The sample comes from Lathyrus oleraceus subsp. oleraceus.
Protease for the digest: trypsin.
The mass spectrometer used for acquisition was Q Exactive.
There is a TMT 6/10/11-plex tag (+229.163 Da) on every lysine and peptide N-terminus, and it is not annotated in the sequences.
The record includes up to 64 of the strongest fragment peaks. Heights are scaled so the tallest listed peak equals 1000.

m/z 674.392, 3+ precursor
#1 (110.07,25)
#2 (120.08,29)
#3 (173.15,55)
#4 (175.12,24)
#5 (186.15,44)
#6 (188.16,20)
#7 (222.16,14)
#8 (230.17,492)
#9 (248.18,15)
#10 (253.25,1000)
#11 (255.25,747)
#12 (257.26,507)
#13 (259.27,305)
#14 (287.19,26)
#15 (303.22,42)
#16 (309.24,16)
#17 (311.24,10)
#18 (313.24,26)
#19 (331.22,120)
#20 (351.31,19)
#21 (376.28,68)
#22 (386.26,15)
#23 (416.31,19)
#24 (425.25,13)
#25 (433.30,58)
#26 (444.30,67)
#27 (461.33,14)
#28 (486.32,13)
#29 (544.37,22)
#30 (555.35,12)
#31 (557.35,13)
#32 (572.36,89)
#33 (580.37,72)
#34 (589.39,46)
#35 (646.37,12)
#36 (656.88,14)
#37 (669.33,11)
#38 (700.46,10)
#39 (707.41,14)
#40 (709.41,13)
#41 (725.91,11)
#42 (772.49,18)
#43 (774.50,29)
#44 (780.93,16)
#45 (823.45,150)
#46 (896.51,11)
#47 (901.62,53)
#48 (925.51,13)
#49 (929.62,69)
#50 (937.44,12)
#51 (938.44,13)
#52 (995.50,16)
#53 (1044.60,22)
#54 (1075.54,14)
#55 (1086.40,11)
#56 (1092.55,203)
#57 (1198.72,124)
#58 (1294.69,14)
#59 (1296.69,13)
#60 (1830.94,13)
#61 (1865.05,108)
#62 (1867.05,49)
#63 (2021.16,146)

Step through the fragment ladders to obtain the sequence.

The precursor appears at m/z 674.392 with charge 3+; its neutral mass is 2020.154 Da.

The y series is read from the C-terminus and starts from water plus a proton (19.018):
y1 376.28: +357.26 = K(+229.16)
y2 433.30: +57.02 = G
y3 580.37: +147.07 = F
y4 709.41: +129.04 = E
y ion 823.45: +114.04 = a gap consistent with N, or G + G
y ion 995.50: +172.05 = tentatively D + G, order unknown
y ion 1092.55: +97.05 = P
The whole peptide (MH+) lies 928.61 above the last y ion, matching an open gap

b series, N-terminal end first, starting from the mass of a proton (1.007):
b1 331.22: +330.21 = T with the terminal +229.16
b2 444.30: +113.08 = L/I
b3 572.36: +128.06 = Q
b4 929.62: +357.26 = K(+229.16)
b ion 1198.72: +269.10 = an open gap

Partial sequence: TLQKP{172.05}{114.04}EFGK. L is written for L/I.

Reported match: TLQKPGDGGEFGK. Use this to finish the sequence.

GD accounts for the 172.05 gap (calc. 172.048).
GG accounts for the 114.04 gap (calc. 114.043).
Total: 2020.156 Da calculated, 2020.154 Da from the precursor.

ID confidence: 0.99
Assignments: 120.08 is Imm-F, 230.17 is cleaved tag, 303.22 is a1, 331.22 is b1, 376.28 is y1, 416.31 is a2, 433.30 is y2, 444.30 is b2, 544.37 is a3, 572.36 is b3, 580.37 is y3, 656.88 is b9^2, 709.41 is y4, 780.93 is y11-NH3^2, 823.45 is y6, 901.62 is a4, 929.62 is b4, 995.50 is y8, 1092.55 is y9, 1198.72 is b7, 2021.16 is prec